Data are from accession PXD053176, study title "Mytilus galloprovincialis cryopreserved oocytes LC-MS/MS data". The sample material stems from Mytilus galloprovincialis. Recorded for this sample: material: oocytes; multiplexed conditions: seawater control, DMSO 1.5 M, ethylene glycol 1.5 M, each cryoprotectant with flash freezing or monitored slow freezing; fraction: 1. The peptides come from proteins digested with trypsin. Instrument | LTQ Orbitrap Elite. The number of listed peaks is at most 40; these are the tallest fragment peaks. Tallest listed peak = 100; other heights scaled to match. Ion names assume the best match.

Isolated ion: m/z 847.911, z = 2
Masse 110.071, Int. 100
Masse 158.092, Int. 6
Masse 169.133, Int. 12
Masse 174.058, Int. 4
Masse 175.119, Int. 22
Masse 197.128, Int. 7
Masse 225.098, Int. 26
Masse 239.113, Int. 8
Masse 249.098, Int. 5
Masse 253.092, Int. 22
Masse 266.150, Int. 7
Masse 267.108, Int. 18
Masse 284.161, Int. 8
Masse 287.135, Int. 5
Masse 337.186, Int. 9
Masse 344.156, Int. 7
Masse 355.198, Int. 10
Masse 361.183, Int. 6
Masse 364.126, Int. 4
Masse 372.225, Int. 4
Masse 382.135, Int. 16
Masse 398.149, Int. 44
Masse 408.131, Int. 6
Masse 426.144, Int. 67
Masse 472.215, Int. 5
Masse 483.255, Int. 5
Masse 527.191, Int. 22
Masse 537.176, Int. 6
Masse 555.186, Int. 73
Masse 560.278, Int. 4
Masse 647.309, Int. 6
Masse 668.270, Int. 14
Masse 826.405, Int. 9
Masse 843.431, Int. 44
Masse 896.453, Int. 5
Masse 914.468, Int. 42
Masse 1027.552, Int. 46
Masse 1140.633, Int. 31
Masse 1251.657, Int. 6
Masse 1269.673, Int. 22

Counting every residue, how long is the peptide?
Length: 15 residues.

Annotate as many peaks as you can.
110.07 H immonium, 158.09 y1-NH3+, 169.13 internal PV-CO, 174.06 b1+, 175.12 y1+, 197.13 internal PV, 225.10 internal DH-CO, 239.11 internal HE-CO, 249.10 internal HE-H2O, 253.09 internal DH, 266.15 internal PVS-H2O, 267.11 internal HE, 284.16 internal PVS, 287.14 y2-NH3+, 344.16 y3-NH3+, 355.20 internal APVS, 361.18 y3+, 364.13 internal DHE-H2O, 382.14 internal DHE, 398.15 a3+, 408.13 b3-H2O+, 426.14 b3+, 472.22 y4-NH3+, 483.26 internal PVSAQ, 527.19 a4+, 537.18 b4-H2O+, 555.19 b4+, 560.28 y5+, 647.31 y6+, 668.27 b5+, 826.41 y8-NH3+, 843.43 y8+, 896.45 y9-H2O+, 914.47 y9+, 1027.55 y10+, 1140.63 y11+, 1251.66 y12-H2O+, 1269.67 y12+

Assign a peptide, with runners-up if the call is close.
(ac)-MDHEILAPVSAQGER (prob. 0.99)

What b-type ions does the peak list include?
b1, b3, b4 and b5.

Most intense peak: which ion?
Ion: H immonium. m/z: 110.071. Corresponds to the immonium ion of histidine.